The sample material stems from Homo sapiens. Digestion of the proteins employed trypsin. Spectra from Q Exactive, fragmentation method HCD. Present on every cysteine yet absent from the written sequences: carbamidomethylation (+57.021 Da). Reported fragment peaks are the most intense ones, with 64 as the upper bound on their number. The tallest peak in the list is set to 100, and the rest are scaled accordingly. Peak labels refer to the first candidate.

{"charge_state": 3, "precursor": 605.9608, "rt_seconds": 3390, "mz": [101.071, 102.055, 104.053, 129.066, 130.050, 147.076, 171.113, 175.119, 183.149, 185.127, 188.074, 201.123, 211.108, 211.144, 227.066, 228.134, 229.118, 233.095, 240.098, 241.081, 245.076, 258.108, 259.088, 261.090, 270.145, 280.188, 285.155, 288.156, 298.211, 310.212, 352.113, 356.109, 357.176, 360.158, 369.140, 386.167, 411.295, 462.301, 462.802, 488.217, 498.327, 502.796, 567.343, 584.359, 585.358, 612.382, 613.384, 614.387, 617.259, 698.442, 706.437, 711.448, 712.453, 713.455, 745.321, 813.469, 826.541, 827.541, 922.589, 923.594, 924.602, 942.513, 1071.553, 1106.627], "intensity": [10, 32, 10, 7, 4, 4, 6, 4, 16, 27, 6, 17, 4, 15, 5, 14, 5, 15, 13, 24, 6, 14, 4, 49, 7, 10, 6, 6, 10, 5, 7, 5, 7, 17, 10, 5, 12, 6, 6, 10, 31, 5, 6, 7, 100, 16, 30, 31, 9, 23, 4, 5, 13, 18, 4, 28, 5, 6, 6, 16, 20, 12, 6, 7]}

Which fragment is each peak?
101.071 = Q immonium | 102.055 = E immonium | 104.053 = M immonium | 185.127 = y1 | 201.123 = int(IS) | 211.108 = int(EV-H2O) | 227.066 = int(ED-H2O) | 228.134 = int(VQ) | 229.118 = int(EV) | 233.095 = a2 | 240.098 = int(QE-H2O) | 245.076 = int(ED) | 258.108 = int(QE) | 261.090 = b2 | 270.145 = int(ISS-H2O) | 288.156 = int(ISS) | 298.211 = y2 | 357.176 = int(EVQ) | 360.158 = b3 | 386.167 = int(QEQ) | 411.295 = y3 | 488.217 = b4 | 498.327 = y4 | 567.343 = y5-H2O | 585.358 = y5 | 617.259 = b5 | 698.442 = y6 | 745.321 = b6 | 813.469 = y7 | 942.513 = y8 | 1071.553 = y9

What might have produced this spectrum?
1. MEVQEQEEDISSLIR[+10.0083] (confidence 99%)

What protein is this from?
DNA-dependent protein kinase catalytic subunit (PRKDC, P78527), residues 3218 to 3232.

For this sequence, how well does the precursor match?
The theoretical m/z is 605.9605, which gives an error of +0.6 ppm.